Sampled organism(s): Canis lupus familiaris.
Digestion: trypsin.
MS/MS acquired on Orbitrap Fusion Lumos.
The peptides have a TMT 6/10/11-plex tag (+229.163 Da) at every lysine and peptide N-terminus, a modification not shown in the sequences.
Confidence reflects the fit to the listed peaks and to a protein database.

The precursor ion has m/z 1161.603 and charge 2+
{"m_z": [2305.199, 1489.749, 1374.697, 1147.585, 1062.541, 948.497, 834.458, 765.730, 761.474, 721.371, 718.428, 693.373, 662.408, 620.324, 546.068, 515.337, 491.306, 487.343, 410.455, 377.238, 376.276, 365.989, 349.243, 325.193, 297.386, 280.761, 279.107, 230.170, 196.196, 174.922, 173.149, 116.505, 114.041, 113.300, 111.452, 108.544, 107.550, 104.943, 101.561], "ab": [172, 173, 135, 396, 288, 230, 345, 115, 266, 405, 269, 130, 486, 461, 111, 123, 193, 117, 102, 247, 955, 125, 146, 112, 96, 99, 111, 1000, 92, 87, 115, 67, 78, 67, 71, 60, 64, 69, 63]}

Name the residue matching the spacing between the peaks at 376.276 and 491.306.
That is a gap of 115.030, so it matches aspartate (D) (residue mass 115.027).

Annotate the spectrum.
y1 +K (376.276), y2 +D (491.306), y5 +GGI (718.428), y9 (1147.585), y11 +NI (1374.697), b1 +F (377.238), b3 +NE (620.324), b4 +T (721.371), b5 +L (834.458), b6 +N (948.497), b7 +N (1062.541), a1 (349.243), a4 (693.373), intact tag (230.170)

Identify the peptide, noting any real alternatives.
FNETLNNIGENEGGIDK [very high]